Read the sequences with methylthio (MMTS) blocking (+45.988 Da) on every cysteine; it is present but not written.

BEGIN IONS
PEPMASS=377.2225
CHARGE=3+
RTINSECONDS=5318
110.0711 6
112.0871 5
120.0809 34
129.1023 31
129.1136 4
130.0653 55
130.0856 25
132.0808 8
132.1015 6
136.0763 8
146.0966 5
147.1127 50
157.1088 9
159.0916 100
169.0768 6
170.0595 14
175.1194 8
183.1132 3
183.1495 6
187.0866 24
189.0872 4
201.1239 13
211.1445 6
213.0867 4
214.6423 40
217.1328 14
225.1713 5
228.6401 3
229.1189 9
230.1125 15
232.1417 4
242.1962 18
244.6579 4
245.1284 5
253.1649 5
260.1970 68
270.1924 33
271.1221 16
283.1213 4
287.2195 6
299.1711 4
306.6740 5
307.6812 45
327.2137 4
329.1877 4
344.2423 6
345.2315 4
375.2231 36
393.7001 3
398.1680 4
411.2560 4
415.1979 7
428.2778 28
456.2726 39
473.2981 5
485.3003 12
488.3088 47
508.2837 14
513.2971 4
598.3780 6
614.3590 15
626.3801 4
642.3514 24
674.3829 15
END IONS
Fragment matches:
imm(W): 159.0916
y2+: 260.1970
y1+: 147.1127
y4+: 488.3088
b3+: 456.2726
y3+: 375.2231
b2+: 270.1924
y1-H2O+: 129.1023
a3+: 428.2778
y1-NH3+: 130.0856
b4+: 642.3514
a2+: 242.1962
y5+: 674.3829
a4+: 614.3590
int. LD-CO: 201.1239
int. LD: 229.1189
int. WLD: 415.1979
imm(R-NH3): 112.0871
b2-NH3+: 253.1649
a1+: 129.1136
y5-NH3++: 329.1877
y4++: 244.6579
b3++: 228.6401
Hits:
1) RLWWLDLK (confidence 99%)
Formula: C56H84N14O11
Cleavages seen: 6 of 7
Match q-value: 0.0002
Protein: Hemopexin (Hpx, P20059)
Organism: Rattus norvegicus
Measured neutral mass: 1128.646 Da
Residues the ladder does not order: R1-L2

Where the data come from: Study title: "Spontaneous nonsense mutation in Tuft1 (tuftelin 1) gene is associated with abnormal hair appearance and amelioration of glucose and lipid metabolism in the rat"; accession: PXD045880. The sample is from Rattus norvegicus. The study asks how a spontaneous nonsense mutation in the Tuft1 gene, found in the BXH6 recombinant inbred rat strain, affects glucose and lipid metabolism. Liver proteomes of four wild-type and four Tuft1 mutant BXH6 rats were compared by label-free DDA proteomics. The digest was prepared with trypsin. Fragmentation: HCD; instrument: Orbitrap Exploris 480.